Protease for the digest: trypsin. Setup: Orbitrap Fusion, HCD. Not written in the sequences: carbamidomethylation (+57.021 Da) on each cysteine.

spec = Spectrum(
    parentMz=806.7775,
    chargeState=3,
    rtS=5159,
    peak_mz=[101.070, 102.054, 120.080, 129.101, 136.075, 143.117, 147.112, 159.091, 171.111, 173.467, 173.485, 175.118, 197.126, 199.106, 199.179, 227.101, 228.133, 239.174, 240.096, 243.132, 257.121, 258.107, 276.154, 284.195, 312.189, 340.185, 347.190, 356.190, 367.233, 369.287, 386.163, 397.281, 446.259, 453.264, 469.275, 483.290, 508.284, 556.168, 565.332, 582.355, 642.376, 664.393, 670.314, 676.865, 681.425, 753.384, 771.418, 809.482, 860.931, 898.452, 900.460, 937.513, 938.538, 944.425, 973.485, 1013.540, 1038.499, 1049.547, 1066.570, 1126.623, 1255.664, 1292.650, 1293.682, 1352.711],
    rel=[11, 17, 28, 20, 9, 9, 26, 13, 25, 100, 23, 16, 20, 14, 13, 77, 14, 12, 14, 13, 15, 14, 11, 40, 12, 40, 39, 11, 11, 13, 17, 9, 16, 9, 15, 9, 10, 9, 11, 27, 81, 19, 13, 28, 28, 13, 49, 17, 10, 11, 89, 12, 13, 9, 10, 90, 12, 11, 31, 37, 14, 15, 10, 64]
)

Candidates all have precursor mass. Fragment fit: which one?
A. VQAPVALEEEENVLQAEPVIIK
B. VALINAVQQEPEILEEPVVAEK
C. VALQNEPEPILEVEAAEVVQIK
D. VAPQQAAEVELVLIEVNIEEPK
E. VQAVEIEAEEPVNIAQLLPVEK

Candidate B: VALINAVQQEPEILEEPVVAEK. Number of matched b and y ions: 3 for A, 19 for B, 3 for C, 2 for D and 3 for E.

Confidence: firm
Peaks accounted for: 101.070: immonium Q, 102.054: immonium E, 129.101: y1-18, 143.117: a2, 147.112: y1, 171.111: b2, 197.126: internal-PV, 199.106: internal-EP-28, 227.101: internal-EP, 228.133: internal-IN, 240.096: internal-QE-18, 243.132: internal-EI, 257.121: internal-QQ, 258.107: internal-QE, 276.154: y2, 284.195: b3, 340.185: internal-PEI, 347.190: y3, 356.190: internal-VQQ, 367.233: internal-PVVA, 386.163: internal-QQE, 397.281: b4, 446.259: y4, 453.264: internal-PEIL, 565.332: b6-17, 582.355: b6, 642.376: y6, 664.393: b7-17, 676.865: y12^2, 681.425: b7, 771.418: y7, 809.482: b8, 860.931: y15-17^2, 900.460: y8, 1013.540: y9, 1049.547: b10-17, 1066.570: b10, 1126.623: y10, 1255.664: y11, 1352.711: y12